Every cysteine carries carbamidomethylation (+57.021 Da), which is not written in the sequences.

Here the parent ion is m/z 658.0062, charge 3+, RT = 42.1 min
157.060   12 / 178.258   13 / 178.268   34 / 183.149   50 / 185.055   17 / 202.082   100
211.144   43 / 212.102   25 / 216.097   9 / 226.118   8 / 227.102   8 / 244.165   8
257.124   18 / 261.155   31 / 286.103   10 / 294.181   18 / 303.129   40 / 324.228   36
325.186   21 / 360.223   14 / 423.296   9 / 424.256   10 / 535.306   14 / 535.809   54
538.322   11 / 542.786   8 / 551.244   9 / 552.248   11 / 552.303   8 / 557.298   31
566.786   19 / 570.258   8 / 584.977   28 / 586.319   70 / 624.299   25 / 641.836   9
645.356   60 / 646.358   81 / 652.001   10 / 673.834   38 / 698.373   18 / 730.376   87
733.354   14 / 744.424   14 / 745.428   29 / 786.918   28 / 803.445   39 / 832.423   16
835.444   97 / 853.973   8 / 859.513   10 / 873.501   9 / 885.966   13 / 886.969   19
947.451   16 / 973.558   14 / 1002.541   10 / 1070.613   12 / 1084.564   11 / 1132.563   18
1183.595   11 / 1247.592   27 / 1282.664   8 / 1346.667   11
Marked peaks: 261.155 [y2 +NK], 360.223 [y3 +V], 586.319 [y5 +PE], 733.354 [y6 +M[Oxidation]], 832.423 [y7 +V], 947.451 [y8 +D], 1132.563 [y10 +GK], 566.786 [y10²⁺], 1247.592 [y11 +D], 624.299 [y11²⁺], 1346.667 [y12 +V], 673.834 [y12²⁺], 730.376 [y13²⁺ +L], 786.918 [y14²⁺ +I], 835.444 [y15²⁺ +P], 557.298 [y15³⁺], 885.966 [y16²⁺ +T], 202.082 [b2 +SN], 303.129 [b3 +T], 1183.595 [y11-CH4SO], 1282.664 [y12-CH4SO], 641.836 [y12-CH4SO²⁺], 698.373 [y13-CH4SO²⁺], 803.445 [y15-CH4SO²⁺], 853.973 [y16-CH4SO²⁺], 185.055 [b2-NH3], 286.103 [b3-NH3], 652.001 [precursor-H2O³⁺], 183.149 [int. PI-CO], 211.144 [int. PI], 216.097 [int. NT], 227.102 [int. PE], 324.228 [int. PIL], 423.296 [int. PILV], 538.322 [int. PILVD]
Interpretation: SNTPILVDGKDVM[Oxidation]PEVNK
Conf.: high, 99%
Mods: oxidation on M13 | Monoisotopic mass: 1970.9983 Da | Precursor error: -0.8 ppm | Share of listed intensity explained: 63% | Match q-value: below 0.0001

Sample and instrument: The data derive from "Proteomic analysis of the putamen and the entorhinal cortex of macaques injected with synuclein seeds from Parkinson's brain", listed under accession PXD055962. Experimental condition: organism: Papio (baboon). Digestion: trypsin. Instrument used: Orbitrap Fusion Lumos. Fragmentation used: HCD.